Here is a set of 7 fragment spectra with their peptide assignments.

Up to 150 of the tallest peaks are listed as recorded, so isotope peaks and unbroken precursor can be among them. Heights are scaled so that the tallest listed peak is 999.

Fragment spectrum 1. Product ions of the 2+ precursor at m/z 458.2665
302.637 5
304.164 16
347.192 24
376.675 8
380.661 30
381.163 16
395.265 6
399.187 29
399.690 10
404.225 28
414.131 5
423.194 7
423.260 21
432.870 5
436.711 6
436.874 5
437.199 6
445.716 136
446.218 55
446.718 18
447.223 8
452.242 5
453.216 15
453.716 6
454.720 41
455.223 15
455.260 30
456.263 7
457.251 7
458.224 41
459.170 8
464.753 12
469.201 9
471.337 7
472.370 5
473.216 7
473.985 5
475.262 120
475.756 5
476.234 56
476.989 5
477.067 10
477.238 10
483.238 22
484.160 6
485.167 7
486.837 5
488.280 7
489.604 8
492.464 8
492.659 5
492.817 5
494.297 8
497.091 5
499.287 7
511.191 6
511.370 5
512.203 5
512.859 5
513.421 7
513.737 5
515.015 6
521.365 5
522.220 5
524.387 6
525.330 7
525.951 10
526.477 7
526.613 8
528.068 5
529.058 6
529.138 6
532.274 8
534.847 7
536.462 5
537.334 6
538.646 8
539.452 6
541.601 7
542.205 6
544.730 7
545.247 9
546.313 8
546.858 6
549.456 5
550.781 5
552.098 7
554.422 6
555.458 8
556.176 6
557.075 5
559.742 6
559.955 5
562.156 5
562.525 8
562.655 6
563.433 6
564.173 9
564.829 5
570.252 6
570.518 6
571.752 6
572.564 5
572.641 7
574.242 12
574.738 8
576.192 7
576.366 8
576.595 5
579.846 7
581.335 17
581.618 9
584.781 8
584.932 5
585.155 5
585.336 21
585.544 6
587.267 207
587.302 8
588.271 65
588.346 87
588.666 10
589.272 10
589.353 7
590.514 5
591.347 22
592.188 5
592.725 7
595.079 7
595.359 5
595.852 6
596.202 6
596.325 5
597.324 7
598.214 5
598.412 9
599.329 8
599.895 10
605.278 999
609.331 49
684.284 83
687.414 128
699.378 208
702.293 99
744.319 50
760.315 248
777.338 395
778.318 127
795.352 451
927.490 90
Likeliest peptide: EVVIASAAR (prob. 90%)
Modifications: none
Formula: C39H70N12O13
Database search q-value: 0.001
Fragment assignments: 404.23: y4 | 423.26: b4-H2O | 475.26: y5 | 494.30: b5-H2O | 581.34: b6-H2O | 588.35: y6 | 589.35: y6 isotope | 599.33: b6 | 687.41: y7

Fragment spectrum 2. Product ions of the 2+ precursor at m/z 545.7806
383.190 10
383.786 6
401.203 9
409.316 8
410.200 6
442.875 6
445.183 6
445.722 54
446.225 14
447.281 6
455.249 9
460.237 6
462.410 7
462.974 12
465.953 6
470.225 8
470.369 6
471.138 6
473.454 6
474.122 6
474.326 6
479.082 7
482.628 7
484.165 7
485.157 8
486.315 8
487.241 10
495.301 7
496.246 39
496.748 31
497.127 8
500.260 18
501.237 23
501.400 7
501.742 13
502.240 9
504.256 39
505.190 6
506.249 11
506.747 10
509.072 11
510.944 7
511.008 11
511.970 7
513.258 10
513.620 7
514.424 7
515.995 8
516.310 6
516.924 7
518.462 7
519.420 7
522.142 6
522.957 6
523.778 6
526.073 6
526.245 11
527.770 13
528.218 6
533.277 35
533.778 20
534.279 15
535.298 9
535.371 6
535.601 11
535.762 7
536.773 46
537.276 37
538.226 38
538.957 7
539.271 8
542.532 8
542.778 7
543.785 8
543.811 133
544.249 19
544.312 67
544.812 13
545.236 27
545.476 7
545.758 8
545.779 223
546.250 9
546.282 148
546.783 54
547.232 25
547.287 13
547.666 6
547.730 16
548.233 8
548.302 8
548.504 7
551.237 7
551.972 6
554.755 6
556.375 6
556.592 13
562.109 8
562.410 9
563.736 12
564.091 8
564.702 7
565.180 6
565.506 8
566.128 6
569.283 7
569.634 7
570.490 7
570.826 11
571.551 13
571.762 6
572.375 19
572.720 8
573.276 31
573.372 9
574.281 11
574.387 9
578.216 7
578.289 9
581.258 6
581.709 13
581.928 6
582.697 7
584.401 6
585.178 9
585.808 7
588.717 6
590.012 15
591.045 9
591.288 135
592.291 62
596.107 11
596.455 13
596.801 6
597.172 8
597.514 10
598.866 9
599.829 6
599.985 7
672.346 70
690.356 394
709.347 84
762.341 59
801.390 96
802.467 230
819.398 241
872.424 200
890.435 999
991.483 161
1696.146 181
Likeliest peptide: VTAEVSYGHK (prob. 99%)
Modifications: none
Formula: C48H75N13O16
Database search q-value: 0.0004
Fragment assignments: 383.19: b4-H2O | 401.20: b4 | 410.20: y7++ | 445.18: internal SYGH | 445.72: y8++ | 446.23: y8++ isotope | 487.24: y9-H2O++ | 496.25: y9++ | 496.75: y9++ isotope | 504.26: y4 | 536.77: prec-H2O++ | 537.28: prec-H2O++ isotope | 545.78: prec++ | 546.28: prec++ isotope | 546.78: prec++ 2nd isotope | 547.29: prec++ 3rd isotope | 573.28: y5-H2O | 574.28: y5-H2O isotope | 591.29: y5 | 592.29: y5 isotope | 672.35: y6-H2O | 690.36: y6 | 801.39: y7-H2O | 819.40: y7 | 872.42: y8-H2O | 890.44: y8 | 991.48: y9

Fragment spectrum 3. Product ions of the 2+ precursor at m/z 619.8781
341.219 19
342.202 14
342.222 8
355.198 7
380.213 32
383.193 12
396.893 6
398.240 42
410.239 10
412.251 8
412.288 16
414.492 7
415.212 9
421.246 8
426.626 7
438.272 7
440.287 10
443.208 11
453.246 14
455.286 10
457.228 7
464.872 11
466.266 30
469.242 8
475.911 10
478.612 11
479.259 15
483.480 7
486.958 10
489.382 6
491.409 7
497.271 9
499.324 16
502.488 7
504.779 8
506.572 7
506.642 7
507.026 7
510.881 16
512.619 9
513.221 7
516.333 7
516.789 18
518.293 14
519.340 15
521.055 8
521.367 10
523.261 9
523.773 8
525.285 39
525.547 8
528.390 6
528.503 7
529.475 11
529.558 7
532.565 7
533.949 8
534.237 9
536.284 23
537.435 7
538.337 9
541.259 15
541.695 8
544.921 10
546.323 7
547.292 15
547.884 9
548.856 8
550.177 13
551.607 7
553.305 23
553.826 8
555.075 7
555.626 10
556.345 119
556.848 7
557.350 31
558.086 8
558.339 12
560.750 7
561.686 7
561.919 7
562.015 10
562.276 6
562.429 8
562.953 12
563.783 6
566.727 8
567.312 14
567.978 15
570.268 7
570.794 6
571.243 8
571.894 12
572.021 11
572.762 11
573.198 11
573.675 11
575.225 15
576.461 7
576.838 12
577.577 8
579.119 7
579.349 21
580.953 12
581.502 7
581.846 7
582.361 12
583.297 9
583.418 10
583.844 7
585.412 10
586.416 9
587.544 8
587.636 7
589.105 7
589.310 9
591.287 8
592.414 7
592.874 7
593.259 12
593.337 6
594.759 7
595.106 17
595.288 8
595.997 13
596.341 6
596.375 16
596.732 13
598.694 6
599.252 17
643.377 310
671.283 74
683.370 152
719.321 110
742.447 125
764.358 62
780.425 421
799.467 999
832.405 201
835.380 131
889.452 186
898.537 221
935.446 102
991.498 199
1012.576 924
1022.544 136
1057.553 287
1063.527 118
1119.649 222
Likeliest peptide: IINVGVSGPGVVK (prob. 99%)
Modifications: none
Formula: C56H99N15O16
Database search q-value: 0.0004
Fragment assignments: 341.22: b3 | 342.22: b3 isotope | 412.29: a4 | 440.29: b4 | 499.32: y5 | 556.35: y6 | 557.35: y6 isotope | 579.35: b6-NH3 | 596.38: b6 | 643.38: y7 | 742.45: y8 | 799.47: y9 | 898.54: y10 | 1012.58: y11

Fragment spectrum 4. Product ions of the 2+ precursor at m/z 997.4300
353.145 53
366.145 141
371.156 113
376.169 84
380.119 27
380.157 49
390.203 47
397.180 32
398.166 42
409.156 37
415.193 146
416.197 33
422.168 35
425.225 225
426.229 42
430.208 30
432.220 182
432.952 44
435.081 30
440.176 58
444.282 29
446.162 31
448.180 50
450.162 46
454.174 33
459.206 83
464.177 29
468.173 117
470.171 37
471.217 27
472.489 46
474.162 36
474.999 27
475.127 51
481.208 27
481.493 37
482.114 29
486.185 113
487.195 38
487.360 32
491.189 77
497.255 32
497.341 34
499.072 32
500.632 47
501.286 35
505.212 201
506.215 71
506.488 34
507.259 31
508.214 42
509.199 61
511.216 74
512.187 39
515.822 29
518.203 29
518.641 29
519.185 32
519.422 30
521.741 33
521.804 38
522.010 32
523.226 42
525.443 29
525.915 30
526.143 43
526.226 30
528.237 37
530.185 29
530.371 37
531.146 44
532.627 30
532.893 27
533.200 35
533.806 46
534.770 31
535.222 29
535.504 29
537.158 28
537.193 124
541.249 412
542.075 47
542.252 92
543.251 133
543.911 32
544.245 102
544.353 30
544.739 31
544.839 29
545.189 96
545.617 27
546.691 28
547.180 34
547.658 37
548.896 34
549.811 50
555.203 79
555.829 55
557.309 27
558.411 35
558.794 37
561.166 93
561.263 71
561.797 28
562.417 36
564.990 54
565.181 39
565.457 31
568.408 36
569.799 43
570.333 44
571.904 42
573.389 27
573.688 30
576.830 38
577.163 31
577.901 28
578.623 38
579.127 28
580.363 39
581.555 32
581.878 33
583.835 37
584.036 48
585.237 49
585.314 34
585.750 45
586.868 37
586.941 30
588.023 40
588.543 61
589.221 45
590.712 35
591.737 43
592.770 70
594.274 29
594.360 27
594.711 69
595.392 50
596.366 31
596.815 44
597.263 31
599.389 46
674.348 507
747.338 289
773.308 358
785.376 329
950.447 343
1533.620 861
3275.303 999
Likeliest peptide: SPASDDENPMFELENGNK (prob. 85%)
Modifications: none
Formula: C82H124N22O34S
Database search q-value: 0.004
Fragment assignments: 371.16: internal PASD | 376.17: internal PMF | 390.20: internal FEL | 415.19: y4-NH3 | 416.20: y4-NH3 isotope | 432.22: y4 | 440.18: b5-H2O | 486.19: internal PASDD | 505.21: internal PMFE | 506.22: internal PMFE isotope | 541.25: y9++ | 543.25: y5-H2O | 555.20: b6-H2O | 561.26: y5 | 674.35: y6 | 747.34: internal PMFELE | 785.38: y7-H2O | 950.45: y8

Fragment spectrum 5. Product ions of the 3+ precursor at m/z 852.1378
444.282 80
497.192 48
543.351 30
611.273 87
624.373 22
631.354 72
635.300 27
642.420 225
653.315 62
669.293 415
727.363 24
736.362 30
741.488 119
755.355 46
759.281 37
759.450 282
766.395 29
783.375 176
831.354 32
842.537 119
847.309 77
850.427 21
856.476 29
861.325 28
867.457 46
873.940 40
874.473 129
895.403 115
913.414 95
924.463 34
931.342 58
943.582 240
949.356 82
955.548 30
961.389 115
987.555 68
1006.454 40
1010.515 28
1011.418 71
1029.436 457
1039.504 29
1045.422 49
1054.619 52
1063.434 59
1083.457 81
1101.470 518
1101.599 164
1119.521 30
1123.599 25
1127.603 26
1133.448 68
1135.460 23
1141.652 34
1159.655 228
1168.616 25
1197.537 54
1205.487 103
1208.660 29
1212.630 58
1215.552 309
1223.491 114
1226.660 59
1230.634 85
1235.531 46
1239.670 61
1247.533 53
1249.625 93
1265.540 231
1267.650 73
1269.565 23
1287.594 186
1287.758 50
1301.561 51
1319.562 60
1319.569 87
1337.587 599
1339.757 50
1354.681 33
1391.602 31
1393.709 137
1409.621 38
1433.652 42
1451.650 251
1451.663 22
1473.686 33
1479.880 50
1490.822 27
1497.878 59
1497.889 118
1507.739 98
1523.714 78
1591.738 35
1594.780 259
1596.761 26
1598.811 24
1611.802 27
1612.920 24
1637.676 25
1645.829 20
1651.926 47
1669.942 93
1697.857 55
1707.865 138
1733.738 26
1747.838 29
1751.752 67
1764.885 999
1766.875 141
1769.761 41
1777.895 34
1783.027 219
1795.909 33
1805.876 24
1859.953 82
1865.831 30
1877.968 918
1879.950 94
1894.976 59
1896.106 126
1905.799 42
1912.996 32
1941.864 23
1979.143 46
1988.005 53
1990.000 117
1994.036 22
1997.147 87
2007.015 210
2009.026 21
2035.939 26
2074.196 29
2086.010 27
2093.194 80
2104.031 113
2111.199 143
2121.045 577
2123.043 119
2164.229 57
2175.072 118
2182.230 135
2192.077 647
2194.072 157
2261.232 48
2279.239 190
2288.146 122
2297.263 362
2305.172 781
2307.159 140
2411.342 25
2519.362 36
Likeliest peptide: GSIDANTIIGDPIKTDTTVVVPISK (prob. 99%)
Modifications: none
Formula: C112H192N28O39
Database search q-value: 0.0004
Fragment assignments: 444.28: y4 | 543.35: y5 | 642.42: y6 | 741.49: y7 | 755.36: b8-NH3 | 842.54: y8 | 867.46: b9-H2O | 943.58: y9 | 1039.50: b11-H2O | 1141.65: y11-H2O | 1159.66: y11 | 1267.65: b13 | 1287.76: y12 | 1479.88: y14-H2O | 1497.89: y14 | 1612.92: y15 | 1651.93: y16-H2O | 1669.94: y16 | 1783.03: y17 | 1795.91: b18-H2O | 1894.98: b19-H2O | 1896.11: y18 | 1913.00: b19 | 1979.14: y19-H2O | 1994.04: b20-H2O | 1997.15: y19 | 2093.19: y20-H2O | 2111.20: y20 | 2164.23: y21-H2O | 2182.23: y21 | 2279.24: y22-H2O | 2297.26: y22

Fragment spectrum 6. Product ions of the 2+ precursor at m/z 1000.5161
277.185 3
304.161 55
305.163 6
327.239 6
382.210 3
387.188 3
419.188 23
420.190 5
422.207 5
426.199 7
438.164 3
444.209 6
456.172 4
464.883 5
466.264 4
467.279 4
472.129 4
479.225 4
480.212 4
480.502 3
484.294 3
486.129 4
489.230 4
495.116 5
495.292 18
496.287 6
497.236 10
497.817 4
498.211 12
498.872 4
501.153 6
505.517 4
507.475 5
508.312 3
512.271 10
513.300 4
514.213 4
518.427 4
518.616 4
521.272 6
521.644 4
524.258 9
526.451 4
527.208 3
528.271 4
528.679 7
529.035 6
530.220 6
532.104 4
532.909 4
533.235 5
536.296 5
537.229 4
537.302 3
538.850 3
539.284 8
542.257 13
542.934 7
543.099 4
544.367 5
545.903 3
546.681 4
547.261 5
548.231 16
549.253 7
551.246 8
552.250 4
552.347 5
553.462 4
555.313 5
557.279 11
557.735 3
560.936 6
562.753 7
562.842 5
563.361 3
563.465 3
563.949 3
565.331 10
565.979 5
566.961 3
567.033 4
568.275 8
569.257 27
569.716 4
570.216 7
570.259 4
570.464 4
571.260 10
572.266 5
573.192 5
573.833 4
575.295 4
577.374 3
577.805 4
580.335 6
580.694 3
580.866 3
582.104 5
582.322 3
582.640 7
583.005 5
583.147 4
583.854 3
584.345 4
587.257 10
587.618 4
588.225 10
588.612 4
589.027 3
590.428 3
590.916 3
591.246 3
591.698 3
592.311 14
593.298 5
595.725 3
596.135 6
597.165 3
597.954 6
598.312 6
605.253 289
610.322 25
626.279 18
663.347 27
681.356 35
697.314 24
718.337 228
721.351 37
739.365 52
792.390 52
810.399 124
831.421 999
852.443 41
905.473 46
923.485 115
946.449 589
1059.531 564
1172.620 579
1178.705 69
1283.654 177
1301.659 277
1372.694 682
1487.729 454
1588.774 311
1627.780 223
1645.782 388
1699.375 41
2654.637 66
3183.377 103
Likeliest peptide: ALGIGTDAEIIDLLGEDER (prob. 99%)
Modifications: none
Formula: C85H142N22O33
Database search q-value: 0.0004
Fragment assignments: 304.16: y2 | 305.16: y2 isotope | 387.19: internal IGTD | 419.19: y3 | 420.19: y3 isotope | 495.29: b6-H2O | 513.30: b6 | 530.22: y4-H2O | 548.23: y4 | 577.81: y10-H2O++ | 588.23: y5-NH3 | 605.25: y5 | 610.32: b7-H2O | 681.36: b8-H2O | 718.34: y6 | 810.40: b9-H2O | 831.42: y7 | 923.49: b10-H2O | 946.45: y8 | 1059.53: y9 | 1172.62: y10 | 1283.65: y11-H2O | 1301.66: y11 | 1372.69: y12 | 1487.73: y13 | 1588.77: y14 | 1627.78: y15-H2O | 1645.78: y15

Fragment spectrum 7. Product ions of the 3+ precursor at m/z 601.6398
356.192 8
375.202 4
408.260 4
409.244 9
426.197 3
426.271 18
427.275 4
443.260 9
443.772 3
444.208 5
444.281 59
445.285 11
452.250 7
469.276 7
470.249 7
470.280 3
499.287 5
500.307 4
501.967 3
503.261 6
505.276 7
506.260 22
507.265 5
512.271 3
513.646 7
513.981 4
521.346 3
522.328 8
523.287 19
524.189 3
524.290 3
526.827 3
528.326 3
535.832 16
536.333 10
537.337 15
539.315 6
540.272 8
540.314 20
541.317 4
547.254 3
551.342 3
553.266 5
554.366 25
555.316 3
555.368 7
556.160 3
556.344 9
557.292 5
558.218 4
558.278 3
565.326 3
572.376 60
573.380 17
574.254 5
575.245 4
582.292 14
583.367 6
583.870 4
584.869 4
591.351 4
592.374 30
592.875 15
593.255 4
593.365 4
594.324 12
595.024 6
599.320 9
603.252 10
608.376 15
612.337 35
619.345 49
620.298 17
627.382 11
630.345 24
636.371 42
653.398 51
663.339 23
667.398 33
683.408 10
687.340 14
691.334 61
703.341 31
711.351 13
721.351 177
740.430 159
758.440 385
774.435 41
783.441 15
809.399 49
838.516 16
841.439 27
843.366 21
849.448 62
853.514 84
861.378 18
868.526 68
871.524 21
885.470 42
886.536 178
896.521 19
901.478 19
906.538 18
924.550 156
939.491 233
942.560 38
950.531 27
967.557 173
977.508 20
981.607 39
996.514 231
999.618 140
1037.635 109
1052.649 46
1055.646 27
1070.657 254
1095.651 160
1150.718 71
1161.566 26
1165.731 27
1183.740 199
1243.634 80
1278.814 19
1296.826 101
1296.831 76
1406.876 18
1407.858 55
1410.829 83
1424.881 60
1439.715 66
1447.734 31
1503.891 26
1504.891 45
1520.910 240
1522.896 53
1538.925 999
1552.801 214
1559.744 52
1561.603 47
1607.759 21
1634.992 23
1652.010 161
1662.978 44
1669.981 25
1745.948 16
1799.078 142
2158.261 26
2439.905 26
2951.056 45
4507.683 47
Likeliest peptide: SYLSENIFKPANEYK (prob. 90%)
Modifications: none
Formula: C83H123N19O26
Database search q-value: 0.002
Fragment assignments: 553.27: y4 | 703.34: y6-H2O | 711.35: y12-H2O++ | 721.35: y6 | 849.45: y7 | 996.51: y8 | 1439.72: y12 | 1552.80: y13

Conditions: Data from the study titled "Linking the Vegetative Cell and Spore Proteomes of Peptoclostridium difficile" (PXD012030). organism=Clostridioides difficile 630. The study compares the proteomes of Peptoclostridium difficile vegetative cells and spores. 15N-labelled vegetative cells are mixed with unlabelled spores for relative quantification of proteins shared or specific to each cell form. Bead-beating lysis, reduction/alkylation, Lys-C/trypsin digestion, C18 desalting, ZIC-HILIC fractionation into 10 fractions; nanoLC C18 (120 min gradient) on Apex Ultra 7 T FT-ICR, data-dependent MS/MS; 15N metabolic labelling of vegetative cells. Recorded for this sample: strain: 630; method: 15N metabolic labelling; ZIC-HILIC fractionation; nanoLC FT-ICR MS/MS. For digestion, trypsin was used.